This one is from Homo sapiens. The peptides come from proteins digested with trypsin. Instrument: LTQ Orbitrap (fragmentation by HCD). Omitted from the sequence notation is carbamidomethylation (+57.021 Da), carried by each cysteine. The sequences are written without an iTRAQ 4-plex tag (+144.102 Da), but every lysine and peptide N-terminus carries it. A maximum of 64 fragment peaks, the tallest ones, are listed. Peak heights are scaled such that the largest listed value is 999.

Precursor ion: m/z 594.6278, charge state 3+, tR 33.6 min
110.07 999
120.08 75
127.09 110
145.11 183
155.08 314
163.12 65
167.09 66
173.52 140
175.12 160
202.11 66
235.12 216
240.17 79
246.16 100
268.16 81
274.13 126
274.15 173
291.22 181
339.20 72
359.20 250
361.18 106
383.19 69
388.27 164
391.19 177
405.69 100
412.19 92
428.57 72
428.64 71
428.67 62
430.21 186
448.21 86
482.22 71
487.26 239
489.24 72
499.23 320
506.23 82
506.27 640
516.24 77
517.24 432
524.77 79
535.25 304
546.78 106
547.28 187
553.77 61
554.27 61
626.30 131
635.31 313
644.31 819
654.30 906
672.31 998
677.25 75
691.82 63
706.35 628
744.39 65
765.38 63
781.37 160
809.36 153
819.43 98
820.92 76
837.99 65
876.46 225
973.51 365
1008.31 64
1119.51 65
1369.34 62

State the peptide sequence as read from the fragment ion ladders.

The neutral mass is 1780.862 Da for the 3+ precursor at m/z 594.6278.

y ladder, starting at 19.018 for water plus a proton, read from the C-terminus:
y1 175.12: +156.10 = R
y3 359.20: +184.08 = a gap that may be P + S (this step gives no order)
y4 506.27: +147.07 = F
y5 635.31: +129.04 = E
y6 706.35: +71.04 = A
y7 819.43: +113.08 = L/I
y8 876.46: +57.03 = G
y9 973.51: +97.05 = P
Spacing between the final y ion and MH+: 808.36 = a gap, left open

The b series is read from the N-terminus and starts from a proton (1.007):
b1 274.15: +273.14 = E with the terminal +144.10
b2 361.18: +87.03 = S
b3 448.21: +87.03 = S
b4 535.25: +87.04 = S
b5 672.31: +137.06 = H
b6 809.36: +137.05 = H

The steps fix ESSSHHPGLAEF[184.08]R, where a mass stands for residues that they leave open. L = Leu or Ile.

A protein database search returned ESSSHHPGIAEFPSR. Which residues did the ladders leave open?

The gap of 184.08 is PS, calculated 184.085.
Whole peptide: calculated 1780.861 Da, measured 1780.862.

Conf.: 0.99
Ion assignments:
110.07 → immonium H
672.31 → b5
654.30 → b5-18
644.31 → a5
506.27 → y4
706.35 → y6
517.24 → b4-18
973.51 → y9
155.08 → internal PG
635.31 → y5
535.25 → b4
359.20 → y3
487.26 → y9^2
876.46 → y8
235.12 → internal HP
430.21 → b3-18
145.11 → whole tag
274.15 → b1
175.12 → y1
781.37 → a6
809.36 → b6
127.09 → internal PG-28
546.78 → y10-18^2
361.18 → b2
246.16 → a1
819.43 → y7
448.21 → b3
268.16 → internal PGI
120.08 → immonium F
339.20 → internal PGIA
489.24 → y4-17
482.22 → b8^2